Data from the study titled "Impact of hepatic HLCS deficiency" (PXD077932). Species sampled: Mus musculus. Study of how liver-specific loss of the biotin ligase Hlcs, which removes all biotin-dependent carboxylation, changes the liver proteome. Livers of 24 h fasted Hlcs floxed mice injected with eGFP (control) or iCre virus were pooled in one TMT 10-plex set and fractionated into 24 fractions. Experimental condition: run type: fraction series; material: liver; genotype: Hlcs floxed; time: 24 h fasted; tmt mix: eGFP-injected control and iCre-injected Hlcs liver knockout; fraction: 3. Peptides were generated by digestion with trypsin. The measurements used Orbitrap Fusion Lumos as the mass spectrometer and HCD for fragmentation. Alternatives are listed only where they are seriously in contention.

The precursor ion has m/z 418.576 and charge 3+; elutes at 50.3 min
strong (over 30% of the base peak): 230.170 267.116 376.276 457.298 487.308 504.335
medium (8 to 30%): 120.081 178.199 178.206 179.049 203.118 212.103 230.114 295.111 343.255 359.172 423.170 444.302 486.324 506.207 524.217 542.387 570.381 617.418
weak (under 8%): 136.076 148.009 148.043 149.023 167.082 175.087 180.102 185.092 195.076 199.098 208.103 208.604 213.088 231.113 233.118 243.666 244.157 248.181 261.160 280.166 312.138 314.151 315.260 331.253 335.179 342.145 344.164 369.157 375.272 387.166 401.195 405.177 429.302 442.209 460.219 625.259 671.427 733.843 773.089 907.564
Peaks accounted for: y(1) +K[+229.1629] 376.276, y(2) +Q 504.335, y(3) +I 617.418, b(2) +M[+15.9949]F 295.111, b(3) +Q 423.170, b(4) +T 524.217, y(2)-H2O 486.324, y(2)-NH3 487.308, y(2)-NH3 2+ 244.157, b(2)-CH4SO 231.113, b(3)-CH4SO 359.172, b(4)-CH4SO 460.219, b(4)-H2O 506.207, a(2) 267.116, internal-QT-H2O 212.103, internal-QT 230.114, imm. F 120.081, cleaved tag 230.170
Proposed peptide: M[+15.9949]FQTLIQK[+229.1629]
How sure: 0.99
Chemical formula: C54[13C]4H97N12[15N]O15S
Calculated mass: 1252.7052 Da
Share of listed intensity explained: 60%
Bond coverage: 6 of 7
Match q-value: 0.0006
Source protein: ATP synthase F(0) complex subunit j, mitochondrial (Atp5mj, P56379)
Protein positions: 1-8
Protein's organism: Mus musculus
Precursor neutral mass: 1252.706 Da
Stretches of unproven order: M1-F2